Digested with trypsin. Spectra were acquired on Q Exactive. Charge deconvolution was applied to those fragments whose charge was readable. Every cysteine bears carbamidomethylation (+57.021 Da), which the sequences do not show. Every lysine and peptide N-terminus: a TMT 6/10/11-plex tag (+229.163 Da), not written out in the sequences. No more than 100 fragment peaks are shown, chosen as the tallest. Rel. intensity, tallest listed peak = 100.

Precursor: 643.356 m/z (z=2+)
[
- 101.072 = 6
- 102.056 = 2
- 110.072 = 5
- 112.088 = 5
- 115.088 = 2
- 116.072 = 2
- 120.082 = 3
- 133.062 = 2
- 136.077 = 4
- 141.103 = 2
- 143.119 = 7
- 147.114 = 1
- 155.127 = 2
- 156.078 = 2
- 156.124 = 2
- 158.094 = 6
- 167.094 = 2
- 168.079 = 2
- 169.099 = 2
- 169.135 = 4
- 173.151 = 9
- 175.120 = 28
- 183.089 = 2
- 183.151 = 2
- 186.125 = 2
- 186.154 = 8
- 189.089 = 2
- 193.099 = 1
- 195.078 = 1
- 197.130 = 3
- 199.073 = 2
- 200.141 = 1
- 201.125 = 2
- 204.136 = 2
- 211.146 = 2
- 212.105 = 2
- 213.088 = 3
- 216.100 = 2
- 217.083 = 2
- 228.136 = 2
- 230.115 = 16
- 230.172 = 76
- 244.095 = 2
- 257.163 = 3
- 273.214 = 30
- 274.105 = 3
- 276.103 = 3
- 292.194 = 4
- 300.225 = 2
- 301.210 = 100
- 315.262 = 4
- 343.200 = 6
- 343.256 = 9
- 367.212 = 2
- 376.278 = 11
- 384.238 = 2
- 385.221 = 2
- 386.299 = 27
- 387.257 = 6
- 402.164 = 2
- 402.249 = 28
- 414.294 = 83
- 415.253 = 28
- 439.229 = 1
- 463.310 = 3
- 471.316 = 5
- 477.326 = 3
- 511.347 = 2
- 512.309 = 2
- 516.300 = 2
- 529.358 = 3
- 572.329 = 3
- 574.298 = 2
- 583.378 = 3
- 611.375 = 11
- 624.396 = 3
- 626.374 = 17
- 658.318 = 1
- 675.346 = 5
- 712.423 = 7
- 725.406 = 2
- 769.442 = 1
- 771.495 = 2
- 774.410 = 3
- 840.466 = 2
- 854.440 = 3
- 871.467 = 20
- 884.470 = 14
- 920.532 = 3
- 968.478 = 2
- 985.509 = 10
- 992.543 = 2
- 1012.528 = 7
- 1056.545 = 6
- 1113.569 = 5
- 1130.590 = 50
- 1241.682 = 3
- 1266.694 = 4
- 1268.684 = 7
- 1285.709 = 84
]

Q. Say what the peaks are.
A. immonium Q 101.072 | immonium R-NH3 112.088 | y1-NH3 158.094 | y1 175.120 | cleaved tag 230.172 | y2-NH3 257.163 | a1 273.214 | int TGD 274.105 | b1 301.210 | y3-H2O 384.238 | y3-NH3 385.221 | a2 387.257 | int TGDQ 402.164 | y3 402.249 | b2 415.253 | b3 512.309 | y5 574.298 | a4 583.378 | b4 611.375 | y6-NH3 658.318 | y6 675.346 | b5 712.423 | b6 769.442 | y7 774.410 | y8-NH3 854.440 | y8 871.467 | b7 884.470 | y9-NH3 968.478 | y9 985.509 | b8 1012.528 | parent 1285.709

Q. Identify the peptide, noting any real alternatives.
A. ANPVTGDQVR, 99%

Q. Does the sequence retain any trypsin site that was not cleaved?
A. Zero.

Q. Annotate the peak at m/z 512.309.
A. It is b3 at m/z 512.309: the first 3 residues (ANP), charge 1+.